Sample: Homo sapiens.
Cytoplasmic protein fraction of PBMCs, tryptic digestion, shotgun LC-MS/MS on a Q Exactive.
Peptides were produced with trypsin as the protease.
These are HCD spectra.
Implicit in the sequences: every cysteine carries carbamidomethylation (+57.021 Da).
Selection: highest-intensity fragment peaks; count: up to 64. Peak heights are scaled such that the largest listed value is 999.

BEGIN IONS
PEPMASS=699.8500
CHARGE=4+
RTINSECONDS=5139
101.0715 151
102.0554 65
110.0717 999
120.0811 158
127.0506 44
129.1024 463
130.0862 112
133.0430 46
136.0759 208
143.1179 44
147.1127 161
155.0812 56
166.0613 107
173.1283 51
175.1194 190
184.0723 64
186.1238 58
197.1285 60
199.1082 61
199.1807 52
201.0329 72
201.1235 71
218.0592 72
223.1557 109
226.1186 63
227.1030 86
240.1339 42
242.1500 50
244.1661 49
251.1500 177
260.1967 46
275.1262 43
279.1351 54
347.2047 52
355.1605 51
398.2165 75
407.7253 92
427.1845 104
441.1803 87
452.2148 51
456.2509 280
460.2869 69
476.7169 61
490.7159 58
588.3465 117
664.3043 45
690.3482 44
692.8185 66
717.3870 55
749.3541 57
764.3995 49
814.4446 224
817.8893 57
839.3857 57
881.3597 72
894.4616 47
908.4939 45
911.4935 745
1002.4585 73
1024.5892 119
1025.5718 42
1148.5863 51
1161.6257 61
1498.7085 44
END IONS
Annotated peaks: {"101.0715": "immonium Q", "102.0554": "immonium E", "110.0717": "immonium H", "133.0430": "immonium C(cam)", "136.0759": "immonium Y", "155.0812": "internal-GP", "175.1194": "y1", "199.1082": "internal-PE-CO", "218.0592": "b2", "223.1557": "internal-LH-CO", "227.1030": "internal-PE", "242.1500": "internal-LQ", "251.1500": "internal-LH", "275.1262": "internal-HH", "347.2047": "y3", "355.1605": "internal-PEQ", "407.7253": "y7++", "441.1803": "b8++", "452.2148": "internal-PPEQ", "456.2509": "y8++", "460.2869": "y4", "490.7159": "b9++", "588.3465": "y5", "692.8185": "b12++", "717.3870": "y6", "749.3541": "b13++", "814.4446": "y7", "817.8893": "b14++", "881.3597": "b8", "894.4616": "y8-NH3", "908.4939": "y15++", "911.4935": "y8", "1024.5892": "y9", "1161.6257": "y10"}
Proposed peptide: GCGPEKDHVYLQLHHLPPEQLATR with an M+1 precursor
Probability: 90%
Intensity explained: 66%; Bond coverage: 14 of 23; From protein: Succinate dehydrogenase [ubiquinone] flavoprotein subunit, mitochondrial (SDHA, P31040); Position in protein: 356-379; Organism: Homo sapiens; Observed mass: 2795.371 Da (M+1 peak); Stretches of unproven order: G1-C2, G3-H8, Y10-Q12, A22-T23